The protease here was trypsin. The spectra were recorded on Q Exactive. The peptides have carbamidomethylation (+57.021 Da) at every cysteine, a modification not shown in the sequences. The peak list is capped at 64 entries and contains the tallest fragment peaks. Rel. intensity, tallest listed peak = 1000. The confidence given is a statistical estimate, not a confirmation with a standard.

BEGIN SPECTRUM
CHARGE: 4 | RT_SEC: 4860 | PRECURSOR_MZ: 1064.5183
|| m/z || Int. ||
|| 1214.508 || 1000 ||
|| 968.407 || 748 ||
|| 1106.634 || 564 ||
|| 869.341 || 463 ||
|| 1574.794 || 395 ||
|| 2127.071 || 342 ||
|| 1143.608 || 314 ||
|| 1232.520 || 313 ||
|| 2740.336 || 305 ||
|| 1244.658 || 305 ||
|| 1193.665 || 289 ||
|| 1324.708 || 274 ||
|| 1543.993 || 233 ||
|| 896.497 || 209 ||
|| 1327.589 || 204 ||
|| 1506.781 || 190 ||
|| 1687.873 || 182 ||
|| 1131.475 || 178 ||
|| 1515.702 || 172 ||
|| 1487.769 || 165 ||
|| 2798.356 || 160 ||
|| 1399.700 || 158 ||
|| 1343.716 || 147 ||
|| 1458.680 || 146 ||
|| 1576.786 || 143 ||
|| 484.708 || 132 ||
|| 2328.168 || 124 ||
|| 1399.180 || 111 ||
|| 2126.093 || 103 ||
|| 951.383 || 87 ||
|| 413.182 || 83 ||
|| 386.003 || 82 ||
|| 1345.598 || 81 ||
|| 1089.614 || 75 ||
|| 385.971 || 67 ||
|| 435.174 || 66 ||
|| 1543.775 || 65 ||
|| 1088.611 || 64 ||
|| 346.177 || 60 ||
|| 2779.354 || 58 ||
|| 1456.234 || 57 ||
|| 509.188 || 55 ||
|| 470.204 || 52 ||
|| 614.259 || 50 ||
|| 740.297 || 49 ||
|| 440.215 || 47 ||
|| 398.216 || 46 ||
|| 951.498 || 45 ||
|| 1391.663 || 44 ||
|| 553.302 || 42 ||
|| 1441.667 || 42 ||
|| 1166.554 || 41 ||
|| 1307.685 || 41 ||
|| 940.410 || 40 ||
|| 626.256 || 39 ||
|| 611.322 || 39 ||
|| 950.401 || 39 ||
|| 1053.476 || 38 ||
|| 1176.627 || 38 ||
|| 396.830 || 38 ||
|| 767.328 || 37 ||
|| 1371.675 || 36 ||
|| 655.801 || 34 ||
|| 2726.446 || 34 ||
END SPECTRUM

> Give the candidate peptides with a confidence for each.
NHTSGENEVYTILGPWESNPEGGVISYMSPLGTNLLNHK
Match confidence: 99%

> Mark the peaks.
398.22: y3 +NHK; 896.50: y8; 1106.63: y10 +PL; 1193.67: y11 +S; 1324.71: y12 +M; 1487.77: y13 +Y; 1574.79: y14 +S; 1687.87: y15 +I; 2127.07: y20; 2328.17: y22 +SN; 2740.34: y25 +PWE; 1399.18: y26++ +G; 626.26: b6; 740.30: b7 +N; 869.34: b8 +E; 435.17: b8++; 968.41: b9 +V; 484.71: b9++; 1131.48: b10 +Y; 1232.52: b11 +T; 1345.60: b12 +I; 1458.68: b13 +L; 1515.70: b14 +G; 1088.61: y10-H2O; 1089.61: y10-NH3; 1176.63: y11-NH3; 1307.69: y12-NH3; 2779.35: y26-H2O; 950.40: b9-H2O; 951.38: b9-NH3; 1214.51: b11-H2O; 1327.59: b12-H2O; 1441.67: b13-NH3; 940.41: a9; 413.18: int(PWE); 440.22: int(PEGGV); 470.20: int(GPWE); 553.30: int(PEGGVI); 614.26: int(PWESN)
Probable second peptide in the scan: TEYDLYVTPLWVDIASDK [z=2] - 509.19: b4; 1143.61: y10; 1244.66: y11; 1343.72: y12; 1506.78: y13